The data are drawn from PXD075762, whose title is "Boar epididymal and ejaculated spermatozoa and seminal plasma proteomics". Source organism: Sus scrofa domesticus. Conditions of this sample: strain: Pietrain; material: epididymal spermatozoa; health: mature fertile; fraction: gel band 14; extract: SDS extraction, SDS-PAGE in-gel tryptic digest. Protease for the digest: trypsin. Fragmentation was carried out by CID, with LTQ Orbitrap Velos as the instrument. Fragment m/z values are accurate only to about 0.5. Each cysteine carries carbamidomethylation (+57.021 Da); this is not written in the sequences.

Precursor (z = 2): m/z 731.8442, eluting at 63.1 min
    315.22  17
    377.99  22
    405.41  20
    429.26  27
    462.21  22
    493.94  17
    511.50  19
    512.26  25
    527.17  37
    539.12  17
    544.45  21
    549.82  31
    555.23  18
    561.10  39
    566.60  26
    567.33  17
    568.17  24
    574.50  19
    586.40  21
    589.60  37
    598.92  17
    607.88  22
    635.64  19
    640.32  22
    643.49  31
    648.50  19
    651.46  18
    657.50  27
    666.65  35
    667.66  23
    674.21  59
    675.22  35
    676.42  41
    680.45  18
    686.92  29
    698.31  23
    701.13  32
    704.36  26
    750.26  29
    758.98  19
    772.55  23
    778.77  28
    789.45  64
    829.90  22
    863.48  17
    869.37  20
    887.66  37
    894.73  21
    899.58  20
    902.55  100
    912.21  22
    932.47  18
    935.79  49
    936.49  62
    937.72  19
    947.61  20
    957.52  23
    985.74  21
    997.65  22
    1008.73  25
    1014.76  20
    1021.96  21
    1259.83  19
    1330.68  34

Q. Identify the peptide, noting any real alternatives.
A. IQEGVFDINNEAN (confidence 0.99)

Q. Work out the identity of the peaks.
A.
| m/z | ion |
|---|---|
| 315.22 | y3-H2O |
| 429.26 | y4-H2O |
| 527.17 | b5 |
| 561.10 | y5 |
| 674.21 | y6 |
| 789.45 | y7 or b7 |
| 902.55 | b8 |
| 936.49 | y8 |
| 1259.83 | b11 |
| 1330.68 | b12 |